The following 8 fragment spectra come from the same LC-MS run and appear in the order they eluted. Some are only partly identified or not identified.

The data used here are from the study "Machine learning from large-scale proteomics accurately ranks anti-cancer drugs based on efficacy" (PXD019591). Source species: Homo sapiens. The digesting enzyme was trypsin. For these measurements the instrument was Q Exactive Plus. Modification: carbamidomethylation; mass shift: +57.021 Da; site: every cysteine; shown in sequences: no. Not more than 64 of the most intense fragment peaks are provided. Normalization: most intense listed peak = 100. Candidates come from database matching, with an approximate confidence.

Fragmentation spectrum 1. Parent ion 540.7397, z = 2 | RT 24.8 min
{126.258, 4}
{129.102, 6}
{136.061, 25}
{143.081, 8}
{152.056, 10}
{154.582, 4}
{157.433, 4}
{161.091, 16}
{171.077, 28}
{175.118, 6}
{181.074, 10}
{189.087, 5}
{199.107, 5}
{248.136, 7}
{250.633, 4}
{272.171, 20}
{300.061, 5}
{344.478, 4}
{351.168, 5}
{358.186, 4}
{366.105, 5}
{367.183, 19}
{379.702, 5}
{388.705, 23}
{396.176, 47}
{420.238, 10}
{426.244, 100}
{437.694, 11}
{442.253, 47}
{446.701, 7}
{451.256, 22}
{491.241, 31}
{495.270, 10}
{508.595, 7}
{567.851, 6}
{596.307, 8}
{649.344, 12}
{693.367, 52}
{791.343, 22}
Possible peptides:
#1 TSTPTS(ph)PGPR [very high]
Marked peaks: 175.12 -> y1, 272.17 -> y2, 426.24 -> y4, 791.34 -> y7, 396.18 -> y7^2+, 446.70 -> y8^2+, 189.09 -> b2, 495.27 -> y5-H3PO4, 248.14 -> y5-H3PO4^2+, 596.31 -> y6-H3PO4, 693.37 -> y7-H3PO4, 437.69 -> y8-H2O^2+, 171.08 -> b2-H2O, 161.09 -> a2, 199.11 -> internal TP, 366.11 -> internal PTS(ph)

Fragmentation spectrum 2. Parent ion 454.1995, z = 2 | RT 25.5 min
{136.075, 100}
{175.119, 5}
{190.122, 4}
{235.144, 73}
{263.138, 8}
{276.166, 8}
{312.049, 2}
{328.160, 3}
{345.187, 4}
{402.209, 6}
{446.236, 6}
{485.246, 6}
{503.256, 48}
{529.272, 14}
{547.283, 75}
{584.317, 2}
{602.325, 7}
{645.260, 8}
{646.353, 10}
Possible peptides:
#1 YVTTS(ph)TR [moderate]
#2 YVTT(ph)STR [very low]
Marked peaks for the first candidate: 175.12 -> y1, 276.17 -> y2, 645.26 -> y5, 263.14 -> b2, 345.19 -> y3-H3PO4, 446.24 -> y4-H3PO4, 547.28 -> y5-H3PO4, 646.35 -> y6-H3PO4, 235.14 -> a2, 136.08 -> imm(Y)

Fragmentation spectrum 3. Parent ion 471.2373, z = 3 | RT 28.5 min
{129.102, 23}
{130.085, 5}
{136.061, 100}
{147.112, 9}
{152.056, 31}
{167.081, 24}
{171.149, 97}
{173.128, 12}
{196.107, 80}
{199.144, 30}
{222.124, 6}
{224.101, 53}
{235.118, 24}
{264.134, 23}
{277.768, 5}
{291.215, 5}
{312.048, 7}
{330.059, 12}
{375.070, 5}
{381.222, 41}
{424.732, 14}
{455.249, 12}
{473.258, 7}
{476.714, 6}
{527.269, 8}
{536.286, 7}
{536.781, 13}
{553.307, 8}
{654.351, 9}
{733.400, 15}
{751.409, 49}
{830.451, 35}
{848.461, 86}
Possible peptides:
#1 VVTS(ph)PPPTTAPHK [high]
#2 VVT(ph)SPPPTTAPHK [very low]
Marked peaks for the first candidate: 147.11 -> y1, 381.22 -> y3, 553.31 -> y5, 654.35 -> y6, 751.41 -> y7, 848.46 -> y8, 424.73 -> y8^2+, 473.26 -> y9^2+, 199.14 -> b2, 129.10 -> y1-H2O, 130.09 -> y1-NH3, 536.29 -> y5-NH3, 733.40 -> y7-H2O, 830.45 -> y8-H2O, 171.15 -> a2, 235.12 -> internal PH

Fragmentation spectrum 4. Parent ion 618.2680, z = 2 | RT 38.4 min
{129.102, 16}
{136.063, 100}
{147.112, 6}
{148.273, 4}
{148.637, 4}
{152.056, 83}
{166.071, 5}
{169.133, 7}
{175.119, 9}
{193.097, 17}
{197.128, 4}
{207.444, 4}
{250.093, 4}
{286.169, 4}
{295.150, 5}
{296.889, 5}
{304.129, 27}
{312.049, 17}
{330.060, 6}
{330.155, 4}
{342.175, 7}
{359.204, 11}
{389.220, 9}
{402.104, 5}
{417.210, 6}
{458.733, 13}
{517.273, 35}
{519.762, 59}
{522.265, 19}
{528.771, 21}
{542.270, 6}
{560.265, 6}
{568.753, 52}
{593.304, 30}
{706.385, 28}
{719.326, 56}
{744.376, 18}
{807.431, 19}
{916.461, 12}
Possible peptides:
#1 SS(ph)SSTLAYSPR [very low]
#2 SSSS(ph)TLAYSPR [very low]
#3 S(ph)SSSTLAYSPR [very low]
#4 SSS(ph)STLAYSPR [very low]
Marked peaks for the first candidate: 175.12 -> y1, 359.20 -> y3, 522.27 -> y4, 593.30 -> y5, 706.39 -> y6, 807.43 -> y7, 342.18 -> y3-NH3

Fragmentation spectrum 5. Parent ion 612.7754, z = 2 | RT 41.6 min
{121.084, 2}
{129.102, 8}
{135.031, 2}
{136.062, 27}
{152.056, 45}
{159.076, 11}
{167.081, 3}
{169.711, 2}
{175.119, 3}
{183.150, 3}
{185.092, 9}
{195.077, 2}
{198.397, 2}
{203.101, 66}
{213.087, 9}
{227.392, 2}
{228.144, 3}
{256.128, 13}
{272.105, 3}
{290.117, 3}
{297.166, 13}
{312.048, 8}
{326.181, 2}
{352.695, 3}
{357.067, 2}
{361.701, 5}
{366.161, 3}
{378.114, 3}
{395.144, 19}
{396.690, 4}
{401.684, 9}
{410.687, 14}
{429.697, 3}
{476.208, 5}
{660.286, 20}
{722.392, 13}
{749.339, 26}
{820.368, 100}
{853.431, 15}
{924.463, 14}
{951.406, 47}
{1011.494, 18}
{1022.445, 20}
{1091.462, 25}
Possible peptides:
#1 ARS(ph)PSVAAMASP [very high]
Marked peaks: 203.10 -> y2, 228.14 -> b2, 395.14 -> b3, 749.34 -> b7, 820.37 -> b8, 410.69 -> b8^2+, 951.41 -> b9, 1022.45 -> b10, 185.09 -> y2-H2O, 256.13 -> y3-H2O, 297.17 -> b3-H3PO4, 378.11 -> b3-NH3, 660.29 -> b6-H2O, 326.18 -> b7-H3PO4^2+, 366.16 -> b7-H2O^2+, 722.39 -> b8-H3PO4, 361.70 -> b8-H3PO4^2+, 401.68 -> b8-H2O^2+, 853.43 -> b9-H3PO4, 924.46 -> b10-H3PO4, 1011.49 -> b11-H3PO4, 1091.46 -> b11-H2O, 159.08 -> internal AS, 272.11 -> internal MAS-H2O, 290.12 -> internal MAS

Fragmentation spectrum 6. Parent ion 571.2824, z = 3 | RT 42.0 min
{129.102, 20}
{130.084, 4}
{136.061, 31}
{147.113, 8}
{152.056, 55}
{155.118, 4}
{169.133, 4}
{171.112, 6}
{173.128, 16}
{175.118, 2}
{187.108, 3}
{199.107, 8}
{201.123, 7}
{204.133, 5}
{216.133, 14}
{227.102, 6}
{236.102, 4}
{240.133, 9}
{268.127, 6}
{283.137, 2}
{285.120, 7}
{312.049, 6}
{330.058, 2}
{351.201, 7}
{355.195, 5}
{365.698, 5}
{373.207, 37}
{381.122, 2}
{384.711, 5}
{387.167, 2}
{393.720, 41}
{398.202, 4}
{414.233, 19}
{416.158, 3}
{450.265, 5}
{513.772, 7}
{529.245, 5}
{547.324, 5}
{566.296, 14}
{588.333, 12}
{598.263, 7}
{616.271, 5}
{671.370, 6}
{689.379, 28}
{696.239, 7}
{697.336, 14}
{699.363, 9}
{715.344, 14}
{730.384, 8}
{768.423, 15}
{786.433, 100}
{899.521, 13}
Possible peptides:
#1 LSQS(ph)MSVLPTSKPEK [high]
#2 LSQSMS(ph)VLPTSKPEK [very low]
#3 LS(ph)QSMSVLPTSKPEK [very low]
Marked peaks for the first candidate: 147.11 -> y1, 373.21 -> y3, 187.11 -> y3^2+, 588.33 -> y5, 689.38 -> y6, 786.43 -> y7, 393.72 -> y7^2+, 899.52 -> y8, 450.27 -> y8^2+, 201.12 -> b2, 129.10 -> y1-H2O, 130.08 -> y1-NH3, 355.20 -> y3-H2O, 671.37 -> y6-H2O, 768.42 -> y7-H2O, 384.71 -> y7-H2O^2+, 398.20 -> b4-H3PO4, 529.25 -> b5-H3PO4, 616.27 -> b6-H3PO4, 696.24 -> b6-H2O, 715.34 -> b7-H3PO4, 173.13 -> a2, 171.11 -> internal PT-CO, 199.11 -> internal PT, 216.13 -> internal SK, 227.10 -> internal PE, 414.23 -> internal PTSK

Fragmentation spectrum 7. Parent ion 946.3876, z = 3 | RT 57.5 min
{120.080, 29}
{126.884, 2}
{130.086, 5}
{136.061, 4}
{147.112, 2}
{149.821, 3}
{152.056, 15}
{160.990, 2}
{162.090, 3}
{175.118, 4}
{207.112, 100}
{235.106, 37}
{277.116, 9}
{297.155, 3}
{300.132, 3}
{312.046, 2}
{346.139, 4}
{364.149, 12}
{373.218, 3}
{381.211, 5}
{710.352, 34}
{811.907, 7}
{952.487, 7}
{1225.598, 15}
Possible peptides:
#1 SFESFEDDCS(ph)QSLCLNKPTMSFK [low]
#2 SFESFEDDCSQS(ph)LCLNKPTMSFK [very low]
#3 SFES(ph)FEDDCSQSLCLNKPTMSFK [very low]
Marked peaks for the first candidate: 147.11 -> y1, 381.21 -> y3, 710.35 -> y6, 952.49 -> y8, 1225.60 -> y10, 235.11 -> b2, 364.15 -> b3, 130.09 -> y1-NH3, 811.91 -> y14-H3PO4^2+, 346.14 -> b3-H2O, 207.11 -> a2, 277.12 -> internal FE, 120.08 -> imm(F)

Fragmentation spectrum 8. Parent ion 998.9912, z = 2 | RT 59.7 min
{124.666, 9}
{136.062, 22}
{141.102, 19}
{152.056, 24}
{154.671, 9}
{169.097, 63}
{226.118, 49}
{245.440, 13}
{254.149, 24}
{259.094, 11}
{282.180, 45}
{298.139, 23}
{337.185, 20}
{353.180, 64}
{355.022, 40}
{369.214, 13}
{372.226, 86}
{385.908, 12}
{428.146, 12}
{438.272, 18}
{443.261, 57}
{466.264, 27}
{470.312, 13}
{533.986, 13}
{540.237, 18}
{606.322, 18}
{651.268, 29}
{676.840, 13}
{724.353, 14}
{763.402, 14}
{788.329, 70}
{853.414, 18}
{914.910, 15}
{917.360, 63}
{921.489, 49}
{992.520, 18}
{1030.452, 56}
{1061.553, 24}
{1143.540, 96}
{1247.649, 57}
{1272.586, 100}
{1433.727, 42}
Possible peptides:
#1 PSPAISVSVS(ph)APAFYAPQK [low]
#2 PSPAISVS(ph)VSAPAFYAPQK [very low]
Marked peaks for the first candidate: 372.23 -> y3, 443.26 -> y4, 606.32 -> y5, 921.49 -> y8, 992.52 -> y9, 353.18 -> b4, 466.26 -> b5, 1061.55 -> y10-H3PO4, 1247.65 -> y12-H3PO4, 1433.73 -> y14-H3PO4, 254.15 -> a3, 438.27 -> a5, 282.18 -> internal PAI, 369.21 -> internal SPAI